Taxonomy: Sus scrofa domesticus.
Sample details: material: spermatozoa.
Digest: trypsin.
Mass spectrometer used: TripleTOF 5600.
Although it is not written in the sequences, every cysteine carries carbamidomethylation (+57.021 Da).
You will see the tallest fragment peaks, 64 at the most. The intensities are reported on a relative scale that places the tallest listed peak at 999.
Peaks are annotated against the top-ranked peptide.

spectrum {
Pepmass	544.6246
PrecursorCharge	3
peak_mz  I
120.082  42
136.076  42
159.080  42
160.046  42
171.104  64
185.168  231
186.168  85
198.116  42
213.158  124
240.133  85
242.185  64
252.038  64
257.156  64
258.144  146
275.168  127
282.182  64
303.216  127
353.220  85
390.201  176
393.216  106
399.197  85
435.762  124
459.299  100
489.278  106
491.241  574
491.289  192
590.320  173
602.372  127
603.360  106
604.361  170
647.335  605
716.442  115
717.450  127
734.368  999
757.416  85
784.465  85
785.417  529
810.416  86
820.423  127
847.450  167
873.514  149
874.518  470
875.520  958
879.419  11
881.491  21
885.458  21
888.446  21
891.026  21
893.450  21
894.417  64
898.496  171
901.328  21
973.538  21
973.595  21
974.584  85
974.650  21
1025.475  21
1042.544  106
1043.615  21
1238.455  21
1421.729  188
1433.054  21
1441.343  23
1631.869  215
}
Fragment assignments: 242.185 = b2, 258.144 = y2-NH3, 275.168 = y2, 390.201 = y3, 393.216 = b7++, 491.241 = y4, 590.320 = y5, 647.335 = y6, 734.368 = y7, 757.416 = a7, 785.417 = b7, 847.450 = y8, 898.496 = b8, 1042.544 = b10
Peptide candidates:
1. LKNLNSDISGVTDQK	firm
Mods: none
Molecular formula: C68H118N20O26
Calculated mass: 1630.8526 Da
Mass error: -0.4 ppm
Matched intensity: 44%
Backbone bonds with an ion: 8 of 14
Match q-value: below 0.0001
Source protein: Uncharacterized protein (A0A8D0IXJ1)
Observed mass: 1630.852 Da